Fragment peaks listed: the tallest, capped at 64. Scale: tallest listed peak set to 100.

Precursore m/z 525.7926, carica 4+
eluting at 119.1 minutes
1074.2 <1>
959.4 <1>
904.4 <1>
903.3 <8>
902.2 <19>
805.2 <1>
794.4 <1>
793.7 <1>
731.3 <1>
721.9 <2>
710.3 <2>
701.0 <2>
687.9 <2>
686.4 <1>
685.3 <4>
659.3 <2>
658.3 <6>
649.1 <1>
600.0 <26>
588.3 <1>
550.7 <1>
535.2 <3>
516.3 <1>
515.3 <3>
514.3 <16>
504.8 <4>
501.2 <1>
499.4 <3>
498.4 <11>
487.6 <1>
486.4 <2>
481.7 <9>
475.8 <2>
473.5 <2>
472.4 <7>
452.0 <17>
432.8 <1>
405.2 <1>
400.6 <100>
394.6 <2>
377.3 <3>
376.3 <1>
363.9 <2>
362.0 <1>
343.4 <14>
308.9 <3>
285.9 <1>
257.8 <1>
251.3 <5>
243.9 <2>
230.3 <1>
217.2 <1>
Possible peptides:
#1 [+229.1629]-FHPDK[+229.1629]DPFC[+57.0215]PILR - secure
Modifications: a TMT 6/10/11-plex tag on the N-terminus, a TMT 6/10/11-plex tag on K5 and carbamidomethylation on C9
Error: +1.0 ppm
Explained intensity: 66%
Protein match: P2X purinoceptor 3 (P2RX3, P56373)
Organism: Homo sapiens
Neutral mass: 2099.141 Da
Order taken from the database: P3-D4, K5-D6, P7-F8, P10-R13
Assigned peaks:
1074.2 <1> unassigned
959.4 <1> unassigned
904.4 <1> unassigned
903.3 <8> unassigned
902.2 <19> unassigned
805.2 <1> unassigned
794.4 <1> unassigned
793.7 <1> unassigned
731.3 <1> unassigned
721.9 <2> unassigned
710.3 <2> unassigned
701.0 <2> unassigned
687.9 <2> y9^2
686.4 <1> unassigned
685.3 <4> unassigned
659.3 <2> y5 iso1
658.3 <6> y5
649.1 <1> unassigned
600.0 <26> b6^2
588.3 <1> unassigned
550.7 <1> unassigned
535.2 <3> b9^3
516.3 <1> unassigned
515.3 <3> b2 iso1
514.3 <16> b2
504.8 <4> unassigned
501.2 <1> unassigned
499.4 <3> y4 iso1
498.4 <11> y4
487.6 <1> unassigned
486.4 <2> unassigned
481.7 <9> b8^3
475.8 <2> unassigned
473.5 <2> unassigned
472.4 <7> unassigned
452.0 <17> y7^2
432.8 <1> unassigned
405.2 <1> unassigned
400.6 <100> b6^3
394.6 <2> unassigned
377.3 <3> b1
376.3 <1> unassigned
363.9 <2> b4^2
362.0 <1> unassigned
343.4 <14> unassigned
308.9 <3> unassigned
285.9 <1> unassigned
257.8 <1> unassigned
251.3 <5> unassigned
243.9 <2> unassigned
230.3 <1> unassigned
217.2 <1> unassigned

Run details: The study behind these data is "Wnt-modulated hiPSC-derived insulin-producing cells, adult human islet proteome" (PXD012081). Species of origin: Homo sapiens. The protease here was trypsin. These are CID spectra acquired on Orbitrap Fusion. Fragments were measured at unit resolution, so match them within 0.5 m/z.